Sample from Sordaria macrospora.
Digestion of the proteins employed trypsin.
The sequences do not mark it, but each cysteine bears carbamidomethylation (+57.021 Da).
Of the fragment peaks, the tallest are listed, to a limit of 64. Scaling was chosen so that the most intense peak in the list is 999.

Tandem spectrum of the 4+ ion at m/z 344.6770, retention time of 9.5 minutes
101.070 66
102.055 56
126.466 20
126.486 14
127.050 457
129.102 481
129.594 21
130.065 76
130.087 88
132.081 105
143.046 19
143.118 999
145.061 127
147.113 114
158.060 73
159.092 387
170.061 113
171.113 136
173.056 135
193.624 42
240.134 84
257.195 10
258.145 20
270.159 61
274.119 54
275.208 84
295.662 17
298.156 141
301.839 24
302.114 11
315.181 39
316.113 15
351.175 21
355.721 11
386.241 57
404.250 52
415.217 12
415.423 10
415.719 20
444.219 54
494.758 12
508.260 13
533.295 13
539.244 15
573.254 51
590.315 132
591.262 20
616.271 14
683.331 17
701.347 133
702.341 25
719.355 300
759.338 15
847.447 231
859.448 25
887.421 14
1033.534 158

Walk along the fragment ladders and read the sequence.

The precursor, m/z 344.6770 with charge state 4+, has neutral mass 1374.679 Da.

Reading from the C-terminal end, the y series starts at water plus a proton (19.018):
y1 147.113: +128.095 = K
y2 275.208: +128.095 = K
y3 404.250: +129.042 = E
y4 533.295: +129.045 = E
y5 590.315: +57.020 = G
y6 719.355: +129.040 = E
y7 847.447: +128.092 = K
y8 1033.534: +186.087 = W
Step from the last y ion to MH+: 342.15 = a gap (residues unknown)

So far the sequence reads (342.15 Da)WKEGEEKK, with masses in place of the unread parts.

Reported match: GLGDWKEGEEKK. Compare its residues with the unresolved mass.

GLGD accounts for the 342.15 gap (calc. 342.154).
The peptide's calculated mass is 1374.678 Da.

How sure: almost certain
Ion assignments:
147.113: y1 +K
275.208: y2 +K
404.250: y3 +E
533.295: y4 +E
590.315: y5 +G
295.662: y5 2+
719.355: y6 +E
847.447: y7 +K
1033.534: y8 +W
171.113: b2 +GL
129.102: y1-H2O
130.087: y1-NH3
257.195: y2-H2O
129.594: y2-NH3 2+
386.241: y3-H2O
193.624: y3-H2O 2+
258.145: y4-H2O 2+
701.347: y6-H2O
351.175: y6-H2O 2+
415.719: y7-NH3 2+
508.260: y8-H2O 2+
143.118: a2
145.061: internal GD-CO
173.056: internal GD
274.119: internal DW-CO
302.114: internal DW
315.181: internal WK
316.113: internal EGE
102.055: Imm-E
159.092: Imm-W